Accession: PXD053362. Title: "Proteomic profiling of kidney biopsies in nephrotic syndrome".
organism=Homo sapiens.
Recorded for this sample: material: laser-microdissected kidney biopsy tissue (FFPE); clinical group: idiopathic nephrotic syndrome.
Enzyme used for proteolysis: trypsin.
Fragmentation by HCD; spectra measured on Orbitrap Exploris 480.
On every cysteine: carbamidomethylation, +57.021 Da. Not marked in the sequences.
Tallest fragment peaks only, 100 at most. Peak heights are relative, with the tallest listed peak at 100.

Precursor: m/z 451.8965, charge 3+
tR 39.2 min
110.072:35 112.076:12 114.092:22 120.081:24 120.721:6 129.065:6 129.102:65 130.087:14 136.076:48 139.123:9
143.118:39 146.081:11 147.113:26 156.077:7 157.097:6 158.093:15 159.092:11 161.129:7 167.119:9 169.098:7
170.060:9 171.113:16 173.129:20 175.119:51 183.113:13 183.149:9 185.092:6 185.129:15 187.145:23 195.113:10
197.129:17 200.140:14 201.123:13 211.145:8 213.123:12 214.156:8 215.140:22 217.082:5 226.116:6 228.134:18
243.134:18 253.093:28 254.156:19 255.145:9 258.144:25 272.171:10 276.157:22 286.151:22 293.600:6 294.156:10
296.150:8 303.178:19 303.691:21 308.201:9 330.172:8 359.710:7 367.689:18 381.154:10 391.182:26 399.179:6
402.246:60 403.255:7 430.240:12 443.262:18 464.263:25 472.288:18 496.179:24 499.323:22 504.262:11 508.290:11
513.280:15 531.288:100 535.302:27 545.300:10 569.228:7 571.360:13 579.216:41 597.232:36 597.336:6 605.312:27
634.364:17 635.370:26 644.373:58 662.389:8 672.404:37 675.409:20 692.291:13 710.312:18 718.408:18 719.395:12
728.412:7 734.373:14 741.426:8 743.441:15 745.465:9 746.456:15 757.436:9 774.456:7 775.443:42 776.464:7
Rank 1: DHQDTLLEVQR
Reliability: 0.99
PTMs: none; Formula: C56H92N18O21; Intensity explained: 30%
Annotated peaks: 175.119 (y(1)), 303.178 (y(2)), 402.246 (y(3)), 531.288 (y(4)), 644.373 (y(5)), 253.093 (b(2)), 381.154 (b(3)), 496.179 (b(4)), 597.232 (b(5)), 710.312 (b(6)), 158.093 (y(1)-NH3), 286.151 (y(2)-NH3), 513.280 (y(4)-H2O), 579.216 (b(5)-H2O), 569.228 (a(5)), 110.072 (immonium H)